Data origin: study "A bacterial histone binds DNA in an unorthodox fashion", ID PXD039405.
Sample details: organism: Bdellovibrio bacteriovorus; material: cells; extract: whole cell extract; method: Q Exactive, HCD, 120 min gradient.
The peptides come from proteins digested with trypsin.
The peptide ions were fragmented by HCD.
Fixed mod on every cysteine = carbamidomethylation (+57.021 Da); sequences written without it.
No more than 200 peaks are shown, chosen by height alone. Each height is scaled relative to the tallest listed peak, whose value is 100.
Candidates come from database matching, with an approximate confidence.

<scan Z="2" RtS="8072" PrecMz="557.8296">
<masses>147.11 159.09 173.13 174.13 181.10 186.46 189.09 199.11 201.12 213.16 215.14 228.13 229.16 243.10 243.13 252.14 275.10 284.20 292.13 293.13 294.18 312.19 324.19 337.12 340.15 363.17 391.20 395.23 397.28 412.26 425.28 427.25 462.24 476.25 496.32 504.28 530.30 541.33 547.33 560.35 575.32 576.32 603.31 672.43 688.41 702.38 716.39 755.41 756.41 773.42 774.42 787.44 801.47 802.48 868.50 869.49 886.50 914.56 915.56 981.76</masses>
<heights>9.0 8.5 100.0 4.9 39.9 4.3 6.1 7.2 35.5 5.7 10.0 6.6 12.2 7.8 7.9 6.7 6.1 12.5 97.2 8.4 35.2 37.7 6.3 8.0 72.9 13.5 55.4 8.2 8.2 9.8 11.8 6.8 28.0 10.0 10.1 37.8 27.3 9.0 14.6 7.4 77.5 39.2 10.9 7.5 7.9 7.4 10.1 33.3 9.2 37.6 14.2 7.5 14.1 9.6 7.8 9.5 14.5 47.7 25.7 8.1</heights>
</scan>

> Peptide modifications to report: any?
No, none.

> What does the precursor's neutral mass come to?
1113.645 Da, i.e. (m/z − 1.00728) × 2.

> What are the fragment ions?
229.16,y2
275.10,b2-17
284.20,int. VLA
292.13,b2
293.13,b2 isotope
294.18,int. PTL-18
312.19,int. PTL
391.20,b3
412.26,int. QVLA
425.28,y4-18
504.28,b4
547.33,a5
575.32,b5
576.32,b5 isotope
755.41,b7-18
756.41,b7-18 isotope
773.42,b7
774.42,b7 isotope
868.50,b8-18
886.50,b8

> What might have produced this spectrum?
YQVLAPTLIP
Estimated probability: 0.99

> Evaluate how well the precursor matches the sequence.
The m/z should be 557.8290 in theory, so the error is +1.1 ppm.

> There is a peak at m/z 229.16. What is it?
m/z 229.16, ion y2, the last 2 residues (IP), charge 1+.